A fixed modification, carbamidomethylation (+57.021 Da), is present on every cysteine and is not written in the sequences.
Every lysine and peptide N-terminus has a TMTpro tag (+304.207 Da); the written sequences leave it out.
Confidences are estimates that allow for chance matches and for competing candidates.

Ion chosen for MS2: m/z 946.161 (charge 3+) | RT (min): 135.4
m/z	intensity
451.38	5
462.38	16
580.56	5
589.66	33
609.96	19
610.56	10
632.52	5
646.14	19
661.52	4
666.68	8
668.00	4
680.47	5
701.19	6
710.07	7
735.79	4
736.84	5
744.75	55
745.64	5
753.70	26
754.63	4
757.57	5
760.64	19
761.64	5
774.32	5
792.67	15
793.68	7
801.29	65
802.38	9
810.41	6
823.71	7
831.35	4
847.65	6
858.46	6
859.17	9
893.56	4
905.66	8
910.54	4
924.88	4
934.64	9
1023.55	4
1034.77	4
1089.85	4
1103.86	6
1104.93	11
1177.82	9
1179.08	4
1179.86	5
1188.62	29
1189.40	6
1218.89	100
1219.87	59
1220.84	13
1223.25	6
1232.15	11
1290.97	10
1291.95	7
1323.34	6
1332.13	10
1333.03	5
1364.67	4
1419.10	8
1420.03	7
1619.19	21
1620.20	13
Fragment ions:
ion	m/z
y4+	462.38
y6+	632.52
y7+	792.67
y8+	905.66
y9+	1034.77
y11+	1218.89
y11++	609.96
y12++	666.68
y14++	774.32
b3+	661.52
b4+	760.64
b5+	847.65
b6+	934.64
b8+	1177.82
b8++	589.66
b9+	1290.97
b9++	646.14
b11++	753.70
b12+	1619.19
b12++	810.41
b22++	1332.13
b11-H2O++	744.75
b12-H2O++	801.29
b4+ isotope	761.64
y7+ isotope	793.68
y11+ isotope	1219.87
b9+ isotope	1291.95
b12+ isotope	1620.20
Putative peptide: QLDVSSNELQSLPSELCGLSSLR
Estimated confidence: firm
Molecular formula: C113[13C]7H203N31[15N]2O43S
Calculated mass: 2835.4609 Da
Bond coverage: 14 of 22
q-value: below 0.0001
Species: Homo sapiens
Neutral mass: 2835.461 Da
Residues whose order the peaks leave open: Q1-D3, N7-E8, Q10-S11, P13-S14, G18-L19, S20-L22

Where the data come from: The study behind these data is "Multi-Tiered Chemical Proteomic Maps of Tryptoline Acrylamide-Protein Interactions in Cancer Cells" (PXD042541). The sample was taken from Homo sapiens. Sample conditions: strain: Ramos; material: cells. Proteolysis: trypsin. Fragmentation used: CID. Fragment tolerance: 0.5 m/z.